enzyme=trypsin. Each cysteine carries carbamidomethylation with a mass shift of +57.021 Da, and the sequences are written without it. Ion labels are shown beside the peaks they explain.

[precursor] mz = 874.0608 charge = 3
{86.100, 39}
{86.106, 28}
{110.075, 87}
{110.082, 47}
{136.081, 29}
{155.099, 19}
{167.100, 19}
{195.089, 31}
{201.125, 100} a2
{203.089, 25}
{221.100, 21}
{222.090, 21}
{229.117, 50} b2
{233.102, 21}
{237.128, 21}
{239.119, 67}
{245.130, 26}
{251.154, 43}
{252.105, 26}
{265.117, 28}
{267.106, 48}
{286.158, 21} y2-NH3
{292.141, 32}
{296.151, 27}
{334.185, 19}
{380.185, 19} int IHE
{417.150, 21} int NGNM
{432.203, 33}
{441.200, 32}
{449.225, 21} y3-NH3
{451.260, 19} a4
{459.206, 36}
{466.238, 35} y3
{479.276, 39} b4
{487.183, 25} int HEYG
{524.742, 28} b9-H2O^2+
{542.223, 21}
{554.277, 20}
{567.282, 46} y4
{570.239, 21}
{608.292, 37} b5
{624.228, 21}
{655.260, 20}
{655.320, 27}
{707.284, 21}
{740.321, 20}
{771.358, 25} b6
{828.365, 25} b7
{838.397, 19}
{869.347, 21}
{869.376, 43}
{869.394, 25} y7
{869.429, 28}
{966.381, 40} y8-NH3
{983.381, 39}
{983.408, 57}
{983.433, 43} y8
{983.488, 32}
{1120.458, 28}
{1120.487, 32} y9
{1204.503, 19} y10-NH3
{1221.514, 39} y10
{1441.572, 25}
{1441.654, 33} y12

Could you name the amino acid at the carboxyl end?
R, arginine.

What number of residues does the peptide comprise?
The peptide is 22 residues long.

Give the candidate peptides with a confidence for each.
DIIHEYGHTLGYTHNGNMTYQR
Est. probability: 99%
Alternative assignments: none

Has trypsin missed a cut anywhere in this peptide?
None were missed.

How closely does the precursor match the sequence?
Taking 874.0714 as the calculated m/z, the error equals -12.2 ppm.

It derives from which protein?
Outer membrane protein C (homC, A0A2R4KWE3, Helicobacter pylori), residues 424 to 445 (not unique: other genes encoding it, 46).

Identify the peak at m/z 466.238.
At m/z 466.238: y3, corresponding to the last 3 residues (YQR), charge 1+.